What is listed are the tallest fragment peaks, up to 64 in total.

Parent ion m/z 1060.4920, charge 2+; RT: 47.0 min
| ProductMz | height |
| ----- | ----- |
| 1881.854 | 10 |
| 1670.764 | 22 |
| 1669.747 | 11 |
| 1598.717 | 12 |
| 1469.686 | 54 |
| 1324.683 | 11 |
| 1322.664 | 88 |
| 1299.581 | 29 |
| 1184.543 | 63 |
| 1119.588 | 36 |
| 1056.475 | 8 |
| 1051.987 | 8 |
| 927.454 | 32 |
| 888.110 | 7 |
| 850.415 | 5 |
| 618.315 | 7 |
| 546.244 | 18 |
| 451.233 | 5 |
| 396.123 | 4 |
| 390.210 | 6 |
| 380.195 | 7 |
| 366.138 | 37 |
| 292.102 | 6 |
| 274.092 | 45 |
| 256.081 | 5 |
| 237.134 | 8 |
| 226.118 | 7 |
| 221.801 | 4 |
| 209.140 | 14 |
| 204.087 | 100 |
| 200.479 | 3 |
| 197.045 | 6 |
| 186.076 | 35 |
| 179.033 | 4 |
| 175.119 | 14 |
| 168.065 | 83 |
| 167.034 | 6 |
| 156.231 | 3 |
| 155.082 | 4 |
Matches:
#1 APGPQAEGLDGAEGPNLGPC(+57.02)GR (0.90)
PTMs: carbamidomethylation on C20
Mass error: -2.7 ppm
Matched intensity: 32%
Bonds covered: 10 of 21
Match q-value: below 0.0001
Residues the ladder does not order: A1-G3, P4-Q5, G8-L9, G11-A12, G14-L17, G18-G21
Labelled peaks:
175.119 → y1
226.118 → b3
380.195 → internal PGPQ
451.233 → b5
546.244 → y5
927.454 → y9
1051.987 → prec-NH3²⁺
1056.475 → y10
1184.543 → y12
1299.581 → y13
1469.686 → y15
1598.717 → y16
1669.747 → y17

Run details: The specimen is from Ovis aries. Peptides were produced with trypsin as the protease. Recorded on Q Exactive.